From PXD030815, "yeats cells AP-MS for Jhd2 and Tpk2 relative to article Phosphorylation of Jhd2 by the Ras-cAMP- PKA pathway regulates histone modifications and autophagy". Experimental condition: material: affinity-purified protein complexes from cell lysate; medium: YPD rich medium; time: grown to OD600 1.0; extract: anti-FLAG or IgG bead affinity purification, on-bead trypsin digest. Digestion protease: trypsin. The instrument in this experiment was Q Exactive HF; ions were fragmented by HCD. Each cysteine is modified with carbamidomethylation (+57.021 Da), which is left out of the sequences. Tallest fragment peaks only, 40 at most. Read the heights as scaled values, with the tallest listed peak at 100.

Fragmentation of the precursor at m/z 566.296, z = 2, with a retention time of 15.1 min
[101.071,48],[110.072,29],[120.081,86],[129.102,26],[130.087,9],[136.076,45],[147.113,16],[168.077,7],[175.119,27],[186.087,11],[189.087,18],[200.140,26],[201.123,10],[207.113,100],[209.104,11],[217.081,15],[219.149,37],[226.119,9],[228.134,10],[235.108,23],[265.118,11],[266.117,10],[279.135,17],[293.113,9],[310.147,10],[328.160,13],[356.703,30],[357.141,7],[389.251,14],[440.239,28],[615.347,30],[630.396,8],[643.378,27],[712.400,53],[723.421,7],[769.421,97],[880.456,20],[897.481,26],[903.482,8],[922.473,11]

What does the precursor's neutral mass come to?
Neutral mass = 2 × (m/z − 1.00728) = 1130.577 Da.

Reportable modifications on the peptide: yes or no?
The answer is no.

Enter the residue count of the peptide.
Length: 10 residues.

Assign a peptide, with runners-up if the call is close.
{"SFQGPPETLR": "confident, 99%"}

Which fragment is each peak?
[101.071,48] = imm(Q),[110.072,29] = ?,[120.081,86] = imm(F),[129.102,26] = ?,[130.087,9] = ?,[136.076,45] = ?,[147.113,16] = ?,[168.077,7] = ?,[175.119,27] = y1+,[186.087,11] = int QG,[189.087,18] = ?,[200.140,26] = ?,[201.123,10] = ?,[207.113,100] = a2+,[209.104,11] = ?,[217.081,15] = ?,[219.149,37] = ?,[226.119,9] = ?,[228.134,10] = ?,[235.108,23] = b2+,[265.118,11] = ?,[266.117,10] = ?,[279.135,17] = ?,[293.113,9] = ?,[310.147,10] = ?,[328.160,13] = ?,[356.703,30] = y6++,[357.141,7] = ?,[389.251,14] = y3+,[440.239,28] = y8-H2O++,[615.347,30] = y5+,[630.396,8] = ?,[643.378,27] = ?,[712.400,53] = y6+,[723.421,7] = ?,[769.421,97] = y7+,[880.456,20] = y8-NH3+,[897.481,26] = y8+,[903.482,8] = ?,[922.473,11] = ?

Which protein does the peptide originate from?
Eukaryotic translation initiation factor 3 subunit C (NIP1, P32497), residues 663 to 672.